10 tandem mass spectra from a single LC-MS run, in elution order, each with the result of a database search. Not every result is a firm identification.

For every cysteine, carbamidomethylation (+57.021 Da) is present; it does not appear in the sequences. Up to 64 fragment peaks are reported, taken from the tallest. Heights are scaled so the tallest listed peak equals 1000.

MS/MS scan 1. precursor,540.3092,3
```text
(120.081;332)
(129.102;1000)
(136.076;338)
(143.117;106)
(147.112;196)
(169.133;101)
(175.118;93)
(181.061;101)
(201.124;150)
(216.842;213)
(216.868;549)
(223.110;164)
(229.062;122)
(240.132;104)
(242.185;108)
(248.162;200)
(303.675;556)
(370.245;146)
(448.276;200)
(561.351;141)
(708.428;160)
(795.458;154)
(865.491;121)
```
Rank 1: LKQPVNGSSFISITK (secure)
Peak identities: 120.081: imm(F), 129.102: y(1)-H2O, 147.112: y(1), 242.185: b(2), 248.162: y(2), 370.245: b(3), 448.276: y(4), 708.428: y(6), 795.458: y(7)

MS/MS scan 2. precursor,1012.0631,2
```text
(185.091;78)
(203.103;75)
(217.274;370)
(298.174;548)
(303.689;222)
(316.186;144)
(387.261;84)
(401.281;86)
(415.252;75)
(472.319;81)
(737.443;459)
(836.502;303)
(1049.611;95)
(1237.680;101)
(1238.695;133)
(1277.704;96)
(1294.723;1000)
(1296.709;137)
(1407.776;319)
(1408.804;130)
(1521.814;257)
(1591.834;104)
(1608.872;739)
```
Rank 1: TTLVSNLGSTNVVHQALIR (probable)
Peak identities: 185.091: b(2)-H2O, 203.103: b(2), 298.174: b(3)-H2O, 316.186: b(3), 401.281: y(3), 415.252: b(4), 472.319: y(4), 737.443: y(6), 836.502: y(7), 1049.611: y(9), 1237.680: y(11), 1277.704: y(12)-NH3, 1294.723: y(12), 1407.776: y(13), 1521.814: y(14), 1591.834: y(15)-NH3, 1608.872: y(15)

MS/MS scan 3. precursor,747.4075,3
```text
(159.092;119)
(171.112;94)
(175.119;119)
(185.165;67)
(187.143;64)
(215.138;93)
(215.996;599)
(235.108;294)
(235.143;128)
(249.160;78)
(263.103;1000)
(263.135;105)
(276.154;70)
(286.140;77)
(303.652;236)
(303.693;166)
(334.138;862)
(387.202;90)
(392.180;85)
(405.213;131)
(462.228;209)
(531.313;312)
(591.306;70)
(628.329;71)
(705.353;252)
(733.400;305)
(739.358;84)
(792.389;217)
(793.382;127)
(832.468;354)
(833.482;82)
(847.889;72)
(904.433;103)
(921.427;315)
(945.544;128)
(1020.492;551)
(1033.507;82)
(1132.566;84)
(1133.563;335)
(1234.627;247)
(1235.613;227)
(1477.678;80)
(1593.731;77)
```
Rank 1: YVEIKDGDLVYIVTTPTVSK (probable)
Peak identities: 235.143: a(2), 263.135: b(2), 392.180: b(3), 531.313: y(5), 733.400: y(7), 832.468: y(8), 945.544: y(9), 1033.507: b(9), 1132.566: b(10)

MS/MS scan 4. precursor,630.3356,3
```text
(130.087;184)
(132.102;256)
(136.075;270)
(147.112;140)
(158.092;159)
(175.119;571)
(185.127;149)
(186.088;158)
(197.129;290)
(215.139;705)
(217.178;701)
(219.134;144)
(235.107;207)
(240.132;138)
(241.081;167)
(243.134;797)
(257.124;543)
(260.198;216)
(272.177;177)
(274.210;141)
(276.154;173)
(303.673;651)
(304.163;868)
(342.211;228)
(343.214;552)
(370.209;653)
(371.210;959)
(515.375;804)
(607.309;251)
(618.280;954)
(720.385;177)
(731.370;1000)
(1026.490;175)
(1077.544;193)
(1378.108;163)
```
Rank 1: IEQAEKLEDILSMIEK (probable)
Peak identities: 130.087: y(1)-NH3, 147.112: y(1), 215.139: a(2), 243.134: b(2), 276.154: y(2), 607.309: y(5), 1077.544: y(9)

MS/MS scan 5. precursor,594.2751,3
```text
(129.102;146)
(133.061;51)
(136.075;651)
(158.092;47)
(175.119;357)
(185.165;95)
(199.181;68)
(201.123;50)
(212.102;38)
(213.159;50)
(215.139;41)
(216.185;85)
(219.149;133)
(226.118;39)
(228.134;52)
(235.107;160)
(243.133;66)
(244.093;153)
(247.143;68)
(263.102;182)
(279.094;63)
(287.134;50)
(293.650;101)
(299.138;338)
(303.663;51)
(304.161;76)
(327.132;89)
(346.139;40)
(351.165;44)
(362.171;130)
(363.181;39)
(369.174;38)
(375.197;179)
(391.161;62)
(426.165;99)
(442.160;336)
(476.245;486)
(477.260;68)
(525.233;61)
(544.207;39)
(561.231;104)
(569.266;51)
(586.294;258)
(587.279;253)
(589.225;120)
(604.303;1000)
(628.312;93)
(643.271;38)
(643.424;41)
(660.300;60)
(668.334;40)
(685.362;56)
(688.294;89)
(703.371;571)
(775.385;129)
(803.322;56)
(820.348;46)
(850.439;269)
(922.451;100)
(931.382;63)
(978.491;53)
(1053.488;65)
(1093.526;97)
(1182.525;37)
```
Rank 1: YYDFVDQFVQTAER (secure)
Peak identities: 136.075: imm(Y), 158.092: y(1)-NH3, 175.119: y(1), 219.149: internal-FV-CO, 228.134: internal-VQ, 235.107: internal-DF-CO, 244.093: internal-DQ, 247.143: internal-FV, 263.102: internal-DF, 279.094: internal-YD, 287.134: y(2)-NH3, 293.650: y(5)-H2O 2+, 299.138: a(2), 304.161: y(2), 327.132: b(2), 362.171: internal-DFV, 375.197: y(3), 391.161: internal-DQF, 426.165: internal-YDF, 442.160: b(3), 476.245: y(4), 525.233: internal-YDFV, 561.231: a(4), 586.294: y(5)-H2O, 587.279: y(5)-NH3, 589.225: b(4), 604.303: y(5), 660.300: a(5), 685.362: y(6)-H2O, 688.294: b(5), 703.371: y(6), 803.322: b(6), 850.439: y(7), 931.382: b(7), 978.491: y(8), 1093.526: y(9)

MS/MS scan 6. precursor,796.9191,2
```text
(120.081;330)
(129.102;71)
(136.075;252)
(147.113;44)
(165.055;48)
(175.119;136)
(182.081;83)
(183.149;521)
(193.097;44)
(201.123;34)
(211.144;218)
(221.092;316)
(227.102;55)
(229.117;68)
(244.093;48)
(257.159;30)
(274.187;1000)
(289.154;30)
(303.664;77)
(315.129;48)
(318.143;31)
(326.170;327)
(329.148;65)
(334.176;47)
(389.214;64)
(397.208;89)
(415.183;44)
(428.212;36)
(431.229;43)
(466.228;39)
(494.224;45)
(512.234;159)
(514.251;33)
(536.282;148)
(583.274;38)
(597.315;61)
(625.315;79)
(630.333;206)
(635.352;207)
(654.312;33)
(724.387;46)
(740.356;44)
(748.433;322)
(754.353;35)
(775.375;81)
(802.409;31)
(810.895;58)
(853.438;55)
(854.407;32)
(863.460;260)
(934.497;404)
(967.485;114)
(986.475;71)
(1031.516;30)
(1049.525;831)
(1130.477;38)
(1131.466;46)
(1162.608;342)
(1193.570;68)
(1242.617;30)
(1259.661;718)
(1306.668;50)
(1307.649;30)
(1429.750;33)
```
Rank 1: YGLPLDADLVFDVR (secure)
Peak identities: 120.081: imm(F), 136.075: imm(Y), 175.119: y(1), 183.149: internal-LP-CO, 193.097: a(2), 201.123: internal-LD-CO, 211.144: internal-LP, 221.092: b(2), 229.117: internal-LD, 257.159: y(2)-NH3, 274.187: y(2), 326.170: internal-PLD, 334.176: b(3), 389.214: y(3), 397.208: internal-PLDA, 415.183: internal-LDAD, 431.229: b(4), 512.234: internal-PLDAD, 536.282: y(4), 625.315: internal-PLDADL, 630.333: y(11) 2+, 635.352: y(5), 748.433: y(6), 863.460: y(7), 934.497: y(8), 1031.516: y(9)-H2O, 1049.525: y(9), 1162.608: y(10), 1259.661: y(11)

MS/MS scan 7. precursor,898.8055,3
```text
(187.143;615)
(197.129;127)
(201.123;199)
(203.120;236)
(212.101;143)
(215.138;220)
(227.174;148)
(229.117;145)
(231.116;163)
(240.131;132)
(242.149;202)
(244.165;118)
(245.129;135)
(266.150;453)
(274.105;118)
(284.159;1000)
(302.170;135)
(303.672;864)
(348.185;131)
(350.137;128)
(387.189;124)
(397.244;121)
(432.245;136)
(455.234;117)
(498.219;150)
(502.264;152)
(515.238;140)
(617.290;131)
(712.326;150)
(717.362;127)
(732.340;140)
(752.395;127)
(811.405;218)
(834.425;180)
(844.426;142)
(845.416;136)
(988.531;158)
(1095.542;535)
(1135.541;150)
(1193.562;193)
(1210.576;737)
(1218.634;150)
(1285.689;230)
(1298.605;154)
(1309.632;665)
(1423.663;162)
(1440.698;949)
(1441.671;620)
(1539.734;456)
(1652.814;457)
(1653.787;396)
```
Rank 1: LSTIQSADLILVMVDGNIVEQGNHK (probable)
Peak identities: 187.143: internal-TI-CO, 197.129: internal-TI-H2O, 201.123: b(2), 203.120: internal-VM-CO, 215.138: internal-TI, 227.174: internal-LI, 229.117: internal-DL, 231.116: internal-VM, 242.149: internal-IQ, 274.105: internal-SAD, 284.159: b(3)-H2O, 302.170: b(3), 397.244: b(4)-H2O, 455.234: y(4), 712.326: y(6), 811.405: y(7), 988.531: y(18)-H2O 2+, 1095.542: y(10), 1193.562: y(11)-NH3, 1210.576: y(11), 1309.632: y(12), 1423.663: y(13)-NH3, 1440.698: y(13), 1539.734: y(14), 1652.814: y(15)

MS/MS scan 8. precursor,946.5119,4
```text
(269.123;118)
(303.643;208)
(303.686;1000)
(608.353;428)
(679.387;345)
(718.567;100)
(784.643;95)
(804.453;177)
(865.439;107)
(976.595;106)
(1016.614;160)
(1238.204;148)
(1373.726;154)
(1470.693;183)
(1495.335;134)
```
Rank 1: VVAGGTYFNESALVDSEEVIKKVEELALLAPLHNK (uncertain)
Peak identities: 608.353: y(5), 679.387: y(6), 976.595: y(9)

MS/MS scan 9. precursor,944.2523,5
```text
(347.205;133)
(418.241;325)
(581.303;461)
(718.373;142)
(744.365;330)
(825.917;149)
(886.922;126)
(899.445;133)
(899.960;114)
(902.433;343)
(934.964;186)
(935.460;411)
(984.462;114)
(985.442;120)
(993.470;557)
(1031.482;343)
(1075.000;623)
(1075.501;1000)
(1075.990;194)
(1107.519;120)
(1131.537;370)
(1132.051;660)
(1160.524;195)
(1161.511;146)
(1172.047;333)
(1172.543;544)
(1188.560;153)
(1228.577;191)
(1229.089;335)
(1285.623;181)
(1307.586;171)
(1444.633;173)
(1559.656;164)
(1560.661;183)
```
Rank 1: WKEIGEHLSQNITNFATDEEILYVDLVDHFEEGTYYAATR (probable)
Peak identities: 347.205: y(3), 418.241: y(4), 581.303: y(5), 718.373: b(12) 2+, 744.365: y(6), 825.917: b(14) 2+, 899.445: b(15) 2+, 902.433: y(8), 934.964: b(16) 2+, 935.460: b(16) 2+ iso1, 984.462: y(17)-H2O 2+, 993.470: y(17) 2+, 1031.482: y(9), 1075.000: y(18) 2+, 1075.501: y(18) 2+ iso1, 1107.519: b(19) 2+, 1131.537: y(19) 2+, 1160.524: y(10), 1172.047: b(20) 2+, 1172.543: b(20) 2+ iso1, 1228.577: b(21) 2+, 1229.089: b(21) 2+ iso1, 1307.586: y(11), 1444.633: y(12), 1559.656: y(13), 1560.661: y(13) iso1

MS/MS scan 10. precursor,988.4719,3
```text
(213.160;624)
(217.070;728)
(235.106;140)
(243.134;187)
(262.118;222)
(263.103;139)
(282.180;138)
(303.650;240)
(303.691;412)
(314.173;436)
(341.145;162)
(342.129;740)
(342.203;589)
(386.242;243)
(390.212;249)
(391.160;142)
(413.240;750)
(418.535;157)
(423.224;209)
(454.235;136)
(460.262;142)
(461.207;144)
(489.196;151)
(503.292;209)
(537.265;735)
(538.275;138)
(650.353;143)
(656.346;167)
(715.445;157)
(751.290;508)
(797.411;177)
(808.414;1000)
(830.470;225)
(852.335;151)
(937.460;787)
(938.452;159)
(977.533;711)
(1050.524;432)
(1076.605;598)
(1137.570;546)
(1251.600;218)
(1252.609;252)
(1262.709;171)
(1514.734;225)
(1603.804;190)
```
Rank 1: VIEALGMTPEDFFDFNSLEGTINFEK (probable)
Peak identities: 213.160: b(2), 314.173: internal-IEA, 342.129: internal-PED, 342.203: b(3), 391.160: internal-NFE, 413.240: b(4), 423.224: y(3), 489.196: internal-PEDF, 537.265: y(4), 650.353: y(5), 751.290: internal-PEDFFD, 797.411: b(8)-H2O, 808.414: y(7), 937.460: y(8), 1137.570: y(10), 1251.600: y(11), 1252.609: y(11) iso1

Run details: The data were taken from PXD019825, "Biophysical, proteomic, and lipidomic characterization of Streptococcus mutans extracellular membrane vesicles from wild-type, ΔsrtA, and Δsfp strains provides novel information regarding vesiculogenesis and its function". Sample from Streptococcus mutans serotype C. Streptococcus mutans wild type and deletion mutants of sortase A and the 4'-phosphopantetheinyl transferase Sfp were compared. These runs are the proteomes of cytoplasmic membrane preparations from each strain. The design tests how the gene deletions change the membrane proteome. Peptides were generated by digestion with trypsin. Measurements were performed with Q Exactive HF as the instrument.